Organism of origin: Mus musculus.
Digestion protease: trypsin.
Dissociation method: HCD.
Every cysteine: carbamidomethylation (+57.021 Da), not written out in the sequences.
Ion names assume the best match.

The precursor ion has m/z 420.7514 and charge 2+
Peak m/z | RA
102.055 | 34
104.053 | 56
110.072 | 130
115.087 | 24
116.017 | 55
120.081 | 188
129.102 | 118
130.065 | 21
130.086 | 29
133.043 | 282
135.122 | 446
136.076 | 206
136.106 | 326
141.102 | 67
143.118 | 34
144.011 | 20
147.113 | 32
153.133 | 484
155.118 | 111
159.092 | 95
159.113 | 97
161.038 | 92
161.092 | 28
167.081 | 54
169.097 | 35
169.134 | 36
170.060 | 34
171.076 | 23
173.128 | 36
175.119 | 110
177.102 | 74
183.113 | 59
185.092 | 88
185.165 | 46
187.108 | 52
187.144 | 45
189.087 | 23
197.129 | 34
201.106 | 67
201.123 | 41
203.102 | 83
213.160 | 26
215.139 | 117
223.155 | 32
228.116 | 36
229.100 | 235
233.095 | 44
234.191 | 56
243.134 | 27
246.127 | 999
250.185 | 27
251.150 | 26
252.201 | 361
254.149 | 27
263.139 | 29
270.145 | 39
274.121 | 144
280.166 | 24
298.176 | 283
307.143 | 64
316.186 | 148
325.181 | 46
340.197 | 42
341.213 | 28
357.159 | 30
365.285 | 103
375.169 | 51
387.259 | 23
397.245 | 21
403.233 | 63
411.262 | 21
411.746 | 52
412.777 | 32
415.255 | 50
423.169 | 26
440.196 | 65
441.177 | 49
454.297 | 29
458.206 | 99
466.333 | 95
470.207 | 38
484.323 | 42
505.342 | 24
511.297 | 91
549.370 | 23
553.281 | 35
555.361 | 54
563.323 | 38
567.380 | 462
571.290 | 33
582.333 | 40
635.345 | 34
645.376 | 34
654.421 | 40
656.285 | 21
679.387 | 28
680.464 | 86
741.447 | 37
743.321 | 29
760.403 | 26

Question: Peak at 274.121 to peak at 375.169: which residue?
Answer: The peaks are 101.048 apart, matching threonine (T) with residue mass 101.048.

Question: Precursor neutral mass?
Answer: Neutral mass = 2 × (m/z − 1.00728) = 839.488 Da.

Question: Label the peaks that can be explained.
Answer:
* 133.04 = a1
* 135.12 = y1-H2O
* 136.11 = y1-NH3
* 153.13 = y1
* 185.09 = internal TT-H2O
* 185.17 = internal IV-CO
* 187.14 = internal LT-CO
* 197.13 = internal LT-H2O
* 203.10 = internal TT
* 213.16 = internal IV
* 215.14 = internal LT
* 234.19 = y2-H2O
* 246.13 = a2
* 252.20 = y2
* 274.12 = b2
* 298.18 = internal LTT-H2O
* 316.19 = internal LTT
* 357.16 = b3-H2O
* 365.29 = y3
* 375.17 = b3
* 411.75 = prec-H2O 2+
* 415.26 = internal TTIV
* 458.21 = b4-H2O
* 466.33 = y4
* 549.37 = y5-H2O
* 567.38 = y5
* 571.29 = b5-H2O
* 680.46 = y6

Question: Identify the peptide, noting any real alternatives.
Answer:
1) CLTTIVK[Label:13C(6)] [99%]

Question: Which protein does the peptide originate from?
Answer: Annexin A1 (Anxa1, P10107), residues 263 to 269.